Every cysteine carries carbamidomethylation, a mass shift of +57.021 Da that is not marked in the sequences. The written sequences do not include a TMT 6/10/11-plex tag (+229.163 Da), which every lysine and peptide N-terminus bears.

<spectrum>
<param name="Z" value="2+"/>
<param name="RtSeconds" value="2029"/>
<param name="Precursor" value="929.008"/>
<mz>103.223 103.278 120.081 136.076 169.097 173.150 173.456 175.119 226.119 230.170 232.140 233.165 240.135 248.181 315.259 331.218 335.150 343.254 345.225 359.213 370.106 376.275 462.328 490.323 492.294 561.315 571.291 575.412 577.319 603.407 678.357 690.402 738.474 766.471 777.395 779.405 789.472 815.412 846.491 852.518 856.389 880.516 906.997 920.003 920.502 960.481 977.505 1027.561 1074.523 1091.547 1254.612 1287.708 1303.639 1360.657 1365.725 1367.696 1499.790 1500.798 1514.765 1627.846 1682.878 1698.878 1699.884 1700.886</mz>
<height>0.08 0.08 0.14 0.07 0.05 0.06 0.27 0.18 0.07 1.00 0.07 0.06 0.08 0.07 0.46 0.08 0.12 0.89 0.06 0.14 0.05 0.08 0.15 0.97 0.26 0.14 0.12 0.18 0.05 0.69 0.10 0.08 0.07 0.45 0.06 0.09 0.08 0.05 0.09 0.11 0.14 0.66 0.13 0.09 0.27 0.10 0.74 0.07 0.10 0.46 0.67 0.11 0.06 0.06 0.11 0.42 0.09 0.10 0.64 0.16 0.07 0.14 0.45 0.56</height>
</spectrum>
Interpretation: LFIYNPTTGEFLGR 0.99
PTMs: only the fixed ones; Theoretical neutral mass: 1856.0035 Da; Explained intensity: 71%; Cleavages seen: 11 of 13; Protein: Sodium/potassium-transporting ATPase subunit beta-3 (ATP1B3, P54709); Position in protein: 18-31; Species: Homo sapiens; Order not fixed by the main ion series: P6-T7, G9-E10
Labelled peaks:
120.081	immonium F
136.076	immonium Y
175.119	y1
230.170	tag ion
232.140	y2
315.259	a1
343.254	b1
345.225	y3
462.328	a2
490.323	b2
492.294	y4
575.412	a3
603.407	b3
678.357	y6
738.474	a4
766.471	b4
779.405	y7
852.518	a5
880.516	b5
920.003	p-H2O(2+)
920.502	p-NH3(2+)
960.481	y9-NH3
977.505	y9
1074.523	y10-NH3
1091.547	y10
1254.612	y11
1365.725	b10
1367.696	y12
1514.765	y13
Apparently also in the isolation window: EPDSNVIVVDWLSR [z=2] - y4 561.315, b3 571.291, y11 1287.708, y13 1499.790

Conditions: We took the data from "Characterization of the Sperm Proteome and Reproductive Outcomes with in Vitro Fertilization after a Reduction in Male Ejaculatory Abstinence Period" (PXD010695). The sample was taken from Homo sapiens. Conditions of this sample: material: sperm from semen; clinical group: normal. The digesting enzyme was trypsin. Spectra from Orbitrap Fusion, fragmentation method HCD.